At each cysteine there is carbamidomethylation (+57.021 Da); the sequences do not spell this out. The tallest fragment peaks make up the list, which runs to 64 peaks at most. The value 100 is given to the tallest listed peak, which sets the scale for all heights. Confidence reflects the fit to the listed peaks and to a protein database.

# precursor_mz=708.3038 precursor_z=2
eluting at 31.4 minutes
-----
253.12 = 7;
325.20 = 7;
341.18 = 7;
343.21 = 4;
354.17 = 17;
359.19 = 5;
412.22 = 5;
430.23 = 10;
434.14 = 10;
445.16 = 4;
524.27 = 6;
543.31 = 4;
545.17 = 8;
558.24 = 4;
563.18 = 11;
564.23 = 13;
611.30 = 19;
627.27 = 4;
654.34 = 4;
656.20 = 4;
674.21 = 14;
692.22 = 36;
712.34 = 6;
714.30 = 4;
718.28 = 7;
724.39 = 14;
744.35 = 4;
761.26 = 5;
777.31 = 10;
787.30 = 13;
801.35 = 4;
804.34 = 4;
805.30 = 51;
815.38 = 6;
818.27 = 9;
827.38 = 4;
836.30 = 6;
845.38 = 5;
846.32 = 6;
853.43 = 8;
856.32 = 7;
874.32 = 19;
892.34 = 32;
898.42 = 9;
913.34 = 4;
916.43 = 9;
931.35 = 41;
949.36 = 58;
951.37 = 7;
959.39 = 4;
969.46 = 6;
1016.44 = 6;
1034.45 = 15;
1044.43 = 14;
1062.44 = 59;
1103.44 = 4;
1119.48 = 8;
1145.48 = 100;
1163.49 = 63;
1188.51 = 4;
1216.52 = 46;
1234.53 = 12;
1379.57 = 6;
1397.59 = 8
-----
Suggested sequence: SCADEELSGITAY
Confidence: 0.99
Calculated monoisotopic mass: 1414.5922 Da
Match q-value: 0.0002
Precursor neutral mass: 1414.593 Da
Termini: one end was not made by the enzyme
Order not fixed by the main ion series: S1-D4
Ions assigned:
-----
253.12 = 7 y2;
325.20 = 7 ?;
341.18 = 7 ?;
343.21 = 4 ?;
354.17 = 17 y3;
359.19 = 5 internal SGIT;
412.22 = 5 ?;
430.23 = 10 ?;
434.14 = 10 b4;
445.16 = 4 ?;
524.27 = 6 y5;
543.31 = 4 ?;
545.17 = 8 b5-H2O;
558.24 = 4 ?;
563.18 = 11 b5;
564.23 = 13 ?;
611.30 = 19 y6;
627.27 = 4 ?;
654.34 = 4 ?;
656.20 = 4 ?;
674.21 = 14 b6-H2O;
692.22 = 36 b6;
712.34 = 6 ?;
714.30 = 4 ?;
718.28 = 7 ?;
724.39 = 14 y7;
744.35 = 4 ?;
761.26 = 5 ?;
777.31 = 10 a7;
787.30 = 13 b7-H2O;
801.35 = 4 ?;
804.34 = 4 ?;
805.30 = 51 b7;
815.38 = 6 ?;
818.27 = 9 ?;
827.38 = 4 ?;
836.30 = 6 ?;
845.38 = 5 ?;
846.32 = 6 ?;
853.43 = 8 y8;
856.32 = 7 ?;
874.32 = 19 b8-H2O;
892.34 = 32 b8;
898.42 = 9 ?;
913.34 = 4 ?;
916.43 = 9 ?;
931.35 = 41 b9-H2O;
949.36 = 58 b9;
951.37 = 7 ?;
959.39 = 4 ?;
969.46 = 6 ?;
1016.44 = 6 ?;
1034.45 = 15 a10;
1044.43 = 14 b10-H2O;
1062.44 = 59 b10;
1103.44 = 4 ?;
1119.48 = 8 ?;
1145.48 = 100 b11-H2O;
1163.49 = 63 b11;
1188.51 = 4 ?;
1216.52 = 46 b12-H2O;
1234.53 = 12 b12;
1379.57 = 6 ?;
1397.59 = 8 ?
-----

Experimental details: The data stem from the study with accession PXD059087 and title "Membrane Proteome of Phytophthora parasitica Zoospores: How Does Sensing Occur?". The biological material was derived from Phytophthora nicotianae. Sample details: material: zoospore cell body membrane fraction; time: zoospore stage; medium: V8 liquid medium, then 2% water agar for 7 days, zoospores released in water; extract: membrane-enriched (Mem-PER), SDS-PAGE gel band in-gel tryptic digest. The protease here was trypsin. The measurements were made on timsTOF Pro.